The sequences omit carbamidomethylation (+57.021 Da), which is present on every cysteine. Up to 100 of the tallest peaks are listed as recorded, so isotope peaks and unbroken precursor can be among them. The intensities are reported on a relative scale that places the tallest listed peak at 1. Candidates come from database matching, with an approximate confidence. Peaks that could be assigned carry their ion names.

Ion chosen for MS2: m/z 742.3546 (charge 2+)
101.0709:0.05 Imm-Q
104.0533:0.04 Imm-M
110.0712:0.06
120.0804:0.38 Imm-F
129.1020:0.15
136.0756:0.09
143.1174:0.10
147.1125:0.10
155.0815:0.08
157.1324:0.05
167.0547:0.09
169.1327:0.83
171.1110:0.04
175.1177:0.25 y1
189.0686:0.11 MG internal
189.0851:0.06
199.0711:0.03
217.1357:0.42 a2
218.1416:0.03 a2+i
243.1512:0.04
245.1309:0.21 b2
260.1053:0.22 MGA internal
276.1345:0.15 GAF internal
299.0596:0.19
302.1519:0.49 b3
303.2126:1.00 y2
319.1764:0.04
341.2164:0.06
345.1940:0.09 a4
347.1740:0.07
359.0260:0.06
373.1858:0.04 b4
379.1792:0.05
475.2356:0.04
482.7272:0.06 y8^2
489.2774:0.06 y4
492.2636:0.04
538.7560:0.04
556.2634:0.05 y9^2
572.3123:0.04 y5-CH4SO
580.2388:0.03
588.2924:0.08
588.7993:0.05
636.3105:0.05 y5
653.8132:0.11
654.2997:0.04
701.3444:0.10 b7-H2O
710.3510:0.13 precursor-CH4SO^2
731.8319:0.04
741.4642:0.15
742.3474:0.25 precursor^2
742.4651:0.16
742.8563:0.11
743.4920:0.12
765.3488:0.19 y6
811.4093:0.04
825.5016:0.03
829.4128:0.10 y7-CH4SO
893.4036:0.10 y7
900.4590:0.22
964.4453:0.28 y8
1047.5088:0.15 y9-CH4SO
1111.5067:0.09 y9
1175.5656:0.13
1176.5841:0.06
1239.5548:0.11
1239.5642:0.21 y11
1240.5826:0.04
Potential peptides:
1) LMGAFAQEM[Oxidation]ADKR (99%)
Elemental formula: C62H102N18O20S2
Explained intensity: 58%

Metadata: Peptides were produced with trypsin as the protease. Measurements were performed with Q Exactive as the instrument. Fragment m/z values are singly charged equivalents where a charge could be assigned, and as recorded otherwise.